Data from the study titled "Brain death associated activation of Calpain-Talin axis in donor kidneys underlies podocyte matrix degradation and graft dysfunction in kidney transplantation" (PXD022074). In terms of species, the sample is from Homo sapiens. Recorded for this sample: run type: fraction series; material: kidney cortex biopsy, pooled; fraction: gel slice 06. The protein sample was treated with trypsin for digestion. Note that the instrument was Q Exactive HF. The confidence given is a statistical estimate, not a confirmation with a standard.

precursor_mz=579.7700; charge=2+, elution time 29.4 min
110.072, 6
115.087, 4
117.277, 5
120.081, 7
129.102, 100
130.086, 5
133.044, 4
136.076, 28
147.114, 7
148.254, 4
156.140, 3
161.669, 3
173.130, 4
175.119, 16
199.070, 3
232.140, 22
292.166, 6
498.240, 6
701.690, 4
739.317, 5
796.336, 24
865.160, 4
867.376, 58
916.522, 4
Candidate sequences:
1) YKAGFMNDGR [almost certain, 99%]
Modified residues: none; Theoretical neutral mass: 1157.5288 Da; Cleavages seen: 6 of 9; Protein's organism: Homo sapiens; Measured neutral mass: 1157.525 Da; Residues the ladder does not order: F5-D8
Fragment matches: [(175.119, "y1+"), (232.140, "y2+"), (739.317, "y6+"), (796.336, "y7+"), (867.376, "y8+"), (498.240, "y9++"), (292.166, "b2+"), (120.081, "immonium F"), (136.076, "immonium Y")]